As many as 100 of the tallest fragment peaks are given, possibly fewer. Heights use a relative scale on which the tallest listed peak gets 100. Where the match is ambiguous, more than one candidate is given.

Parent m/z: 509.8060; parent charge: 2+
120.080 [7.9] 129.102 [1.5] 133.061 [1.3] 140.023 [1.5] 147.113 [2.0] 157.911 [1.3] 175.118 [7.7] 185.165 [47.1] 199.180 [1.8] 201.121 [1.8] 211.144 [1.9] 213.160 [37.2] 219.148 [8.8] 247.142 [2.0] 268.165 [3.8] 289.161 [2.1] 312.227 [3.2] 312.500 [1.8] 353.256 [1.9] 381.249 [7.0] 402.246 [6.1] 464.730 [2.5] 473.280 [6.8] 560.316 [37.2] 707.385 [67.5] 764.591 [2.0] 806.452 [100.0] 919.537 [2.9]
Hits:
* VIVFSALNR - 0.99
Mods: none | Formula: C47H79N13O12 | Calculated monoisotopic mass: 1017.5971 Da | Precursor mass error: +0.3 ppm | Intensity explained: 91% | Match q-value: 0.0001 | Neutral mass: 1017.597 Da
Fragment matches:
imm F: 120.080
y1: 175.118
a2: 185.165
b2: 213.160
VF-CO internal: 219.148
VF internal: 247.142
y2: 289.161
b3: 312.227
y3: 402.246
y4: 473.280
y5: 560.316
y6: 707.385
y7: 806.452
y8: 919.537

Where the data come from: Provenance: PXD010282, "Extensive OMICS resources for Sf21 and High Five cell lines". Species listed for the study: Spodoptera frugiperda and Trichoplusia ni. Recorded for this sample: strain: High Five; material: cells; extract: tryptic peptides, high pH reversed-phase prefractionated; method: MaxQuant Andromeda peak list, HCD FTMS. Proteolytic enzyme: trypsin. Charge deconvolution was applied to those fragments whose charge was readable.